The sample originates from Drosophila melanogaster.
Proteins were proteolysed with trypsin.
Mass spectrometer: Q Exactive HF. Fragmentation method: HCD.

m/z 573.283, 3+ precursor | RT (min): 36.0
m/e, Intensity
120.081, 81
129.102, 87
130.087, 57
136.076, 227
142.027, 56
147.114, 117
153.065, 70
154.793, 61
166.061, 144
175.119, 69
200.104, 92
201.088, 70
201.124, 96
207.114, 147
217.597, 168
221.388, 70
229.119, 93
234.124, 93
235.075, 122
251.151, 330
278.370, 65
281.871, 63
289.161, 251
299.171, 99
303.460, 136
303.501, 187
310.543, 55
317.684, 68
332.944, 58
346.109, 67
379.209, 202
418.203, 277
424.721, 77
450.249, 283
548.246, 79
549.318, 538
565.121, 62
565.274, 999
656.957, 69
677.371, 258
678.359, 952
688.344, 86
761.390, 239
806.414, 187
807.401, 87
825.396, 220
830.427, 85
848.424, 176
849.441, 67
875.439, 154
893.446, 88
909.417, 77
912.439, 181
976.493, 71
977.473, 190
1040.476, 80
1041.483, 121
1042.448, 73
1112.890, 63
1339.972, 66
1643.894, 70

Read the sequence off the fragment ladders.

Converting the precursor at m/z 573.283 (3+) to neutral mass gives 1716.827 Da.

Take water plus a proton (19.018) as the start and read the y series from the C-terminus:
y1 175.119: +156.101 = R
y2 289.161: +114.042 = N
y3 418.203: +129.042 = E
y4 565.274: +147.071 = F
y5 678.359: +113.085 = L/I
y6 825.396: +147.037 = M(+15.99)
y7 912.439: +87.043 = S
y8 1041.483: +129.044 = E
Delta (MH+ - last y): 676.35 = residues left unassigned

We read the b series from the N-terminus, starting from a proton (1.007):
b2 251.151: +250.144 = possibly H + L/I (order not shown)
b3 379.209: +128.058 = Q
b4 450.249: +71.040 = A
b5 549.318: +99.069 = V
b6 677.371: +128.053 = Q
b7 806.414: +129.043 = E
b8 893.446: +87.032 = S
b9 1040.476: +147.030 = M(+15.99)

Partial sequence: [gap 250.144]QAVQESM(ox)LFENR. Each L may be isoleucine.

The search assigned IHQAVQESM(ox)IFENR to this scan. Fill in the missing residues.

Gap 250.144 -> IH (250.143)
Calculated mass 1716.825 Da; observed 1716.827 Da.

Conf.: near certain
Matched peaks: 120.08 (imm(F)), 175.12 (y1), 200.10 (internal QA), 235.08 (internal SM(ox)), 251.15 (b2), 289.16 (y2), 299.17 (internal QAV), 379.21 (b3), 418.20 (y3), 450.25 (b4), 548.25 (y4-NH3), 549.32 (b5), 565.27 (y4), 677.37 (b6), 678.36 (y5), 761.39 (y6-CH4SO), 806.41 (b7), 825.40 (y6), 848.42 (y7-CH4SO), 875.44 (b8-H2O), 893.45 (b8), 912.44 (y7), 977.47 (y8-CH4SO), 1040.48 (b9), 1041.48 (y8)